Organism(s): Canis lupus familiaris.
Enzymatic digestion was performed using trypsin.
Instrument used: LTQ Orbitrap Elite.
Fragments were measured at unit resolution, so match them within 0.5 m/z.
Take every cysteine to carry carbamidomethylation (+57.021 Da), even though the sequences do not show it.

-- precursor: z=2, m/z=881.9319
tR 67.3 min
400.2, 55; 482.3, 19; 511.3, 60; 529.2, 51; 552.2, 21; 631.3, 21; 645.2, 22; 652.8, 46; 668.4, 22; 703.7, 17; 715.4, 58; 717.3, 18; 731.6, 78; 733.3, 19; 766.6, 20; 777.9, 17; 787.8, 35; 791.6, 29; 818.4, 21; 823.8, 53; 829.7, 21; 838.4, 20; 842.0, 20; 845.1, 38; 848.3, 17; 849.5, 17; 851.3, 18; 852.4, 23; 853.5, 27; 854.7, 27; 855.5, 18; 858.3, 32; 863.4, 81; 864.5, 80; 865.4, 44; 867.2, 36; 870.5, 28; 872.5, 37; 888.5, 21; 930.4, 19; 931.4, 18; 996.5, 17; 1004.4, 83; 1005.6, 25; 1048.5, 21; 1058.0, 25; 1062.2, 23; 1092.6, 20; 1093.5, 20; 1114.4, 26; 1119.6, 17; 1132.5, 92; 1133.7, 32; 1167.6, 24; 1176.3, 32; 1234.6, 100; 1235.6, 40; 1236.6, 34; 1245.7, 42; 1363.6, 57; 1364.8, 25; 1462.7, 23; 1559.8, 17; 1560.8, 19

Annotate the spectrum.
1234.6 = b_11; 1132.5 = y_10; 1004.4 = y_9; 731.6 = y_13 2+; 715.4 = y_7; 1363.6 = b_12; 400.2 = y_4; 529.2 = y_5; 1245.7 = y_11; 1235.6 = b_11 isotope; 787.8 = y_14 2+; 1133.7 = y_10 isotope; 870.5 = b_8-H2O; 1364.8 = b_12 isotope; 1048.5 = b_9; 888.5 = b_8; 631.3 = b_6; 838.4 = y_15 2+; 1560.8 = b_14 isotope; 1119.6 = b_10; 1559.8 = b_14

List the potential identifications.
STISEIKECADEPVGK
Estimated confidence: confident, 99%

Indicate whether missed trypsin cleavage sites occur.
Cleavage was missed after K7, for a total of 1.

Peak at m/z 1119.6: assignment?
m/z 1119.6 is labelled b_10, which refers to the first 10 residues (STISEIKECA), charge 1+.

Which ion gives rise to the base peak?
m/z 1234.6 = b_11; the first 11 residues (STISEIKECAD), charge 1+.

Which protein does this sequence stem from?
Golgi apparatus protein 1 (GLG1, A0A8I3PWC1), residues 190 to 205.